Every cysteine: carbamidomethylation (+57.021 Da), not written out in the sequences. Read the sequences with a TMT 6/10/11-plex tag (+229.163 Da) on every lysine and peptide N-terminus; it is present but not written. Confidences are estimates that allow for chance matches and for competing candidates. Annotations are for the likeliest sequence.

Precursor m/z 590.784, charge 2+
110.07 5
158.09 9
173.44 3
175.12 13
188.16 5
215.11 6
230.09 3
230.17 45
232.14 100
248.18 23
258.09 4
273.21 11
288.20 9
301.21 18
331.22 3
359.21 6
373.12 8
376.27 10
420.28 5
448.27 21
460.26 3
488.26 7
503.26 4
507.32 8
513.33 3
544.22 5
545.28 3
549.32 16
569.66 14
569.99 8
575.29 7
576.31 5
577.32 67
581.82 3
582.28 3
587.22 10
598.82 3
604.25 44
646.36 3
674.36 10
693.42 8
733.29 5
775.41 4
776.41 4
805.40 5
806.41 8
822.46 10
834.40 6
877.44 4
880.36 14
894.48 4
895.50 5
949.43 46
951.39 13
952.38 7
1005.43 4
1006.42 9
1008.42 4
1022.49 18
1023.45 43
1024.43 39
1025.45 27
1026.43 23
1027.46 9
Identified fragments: y1 +R = 175.12; y2 +G = 232.14; y5 +PCD = 604.25; y6 +E = 733.29; y7 +F = 880.36; b1 +A = 301.21; b2 +F = 448.27; b3 +E = 577.32; b5 +PC = 834.40; b6 +D = 949.43; y1-NH3 = 158.09; y2-NH3 = 215.11; y5-NH3 = 587.22; a1 = 273.21; a2 = 420.28; a3 = 549.32; a5 = 806.41; int PC-CO = 230.09; int PC = 258.09; int PCD = 373.12; intact tag = 230.17
Top candidate: AFEPCDGR
Match probability: 0.99
Competing matches: none
Modified residues: only the fixed ones
Molecular formula: C47[13C]4H78N13[15N]O16S
Calculated mass: 1179.5545 Da
Share of listed intensity explained: 54%
Bonds covered: 6 of 7
From protein: Probable methyltransferase PMT2 (At1g26850, B9DFI7)
Neutral mass: 1179.553 Da

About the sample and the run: Sample: Arabidopsis thaliana. The sample: material: seedling. Proteolytic enzyme: trypsin. Instrument = Q Exactive; fragmentation = HCD.